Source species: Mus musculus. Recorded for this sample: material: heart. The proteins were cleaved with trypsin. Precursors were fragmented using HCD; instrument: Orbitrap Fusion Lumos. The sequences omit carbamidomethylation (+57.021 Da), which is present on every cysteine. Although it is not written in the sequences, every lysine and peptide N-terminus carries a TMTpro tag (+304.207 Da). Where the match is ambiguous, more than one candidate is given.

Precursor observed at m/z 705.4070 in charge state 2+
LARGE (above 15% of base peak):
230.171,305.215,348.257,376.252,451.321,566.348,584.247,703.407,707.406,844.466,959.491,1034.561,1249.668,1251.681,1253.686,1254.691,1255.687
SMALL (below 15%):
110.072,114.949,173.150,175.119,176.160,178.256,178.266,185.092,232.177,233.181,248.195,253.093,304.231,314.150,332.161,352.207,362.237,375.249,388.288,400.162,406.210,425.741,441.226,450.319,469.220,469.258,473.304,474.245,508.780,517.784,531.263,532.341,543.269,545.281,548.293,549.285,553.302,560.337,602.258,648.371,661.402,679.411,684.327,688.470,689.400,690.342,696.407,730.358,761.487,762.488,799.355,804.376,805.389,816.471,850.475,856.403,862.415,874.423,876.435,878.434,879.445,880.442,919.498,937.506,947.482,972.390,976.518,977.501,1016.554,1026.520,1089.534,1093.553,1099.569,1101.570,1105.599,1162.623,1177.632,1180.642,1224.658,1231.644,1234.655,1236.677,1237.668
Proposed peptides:
- APSFHDK | high, 99%
Mods: only the fixed ones
Elemental formula: C52[13C]14H102N12[15N]4O17
Calculated mass: 1408.7960 Da
Error: +2.4 ppm
Intensity explained: 56%
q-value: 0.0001
Organism: Mus musculus
Precursor neutral mass: 1408.799 Da
Order taken from the database: none
Labelled peaks: 110.072 imm(H); 185.092 internal-PS; 253.093 internal-HD; 305.215 whole tag; 314.150 internal-PSF-H2O; 332.161 internal-PSF; 348.257 a1; 376.252 b1; 400.162 internal-FHD; 425.741 y4^2; 451.321 y1; 469.220 internal-PSFH; 469.258 y5^2; 473.304 b2; 508.780 y6-H2O^2; 517.784 y6^2; 532.341 a3; 560.337 b3; 566.348 y2; 584.247 internal-PSFHD; 679.411 a4; 689.400 b4-H2O; 696.407 parent-H2O^2; 703.407 y3; 707.406 b4; 816.471 a5; 844.466 b5; 850.475 y4; 919.498 y5-H2O; 937.506 y5; 959.491 b6; 1016.554 y6-H2O; 1034.561 y6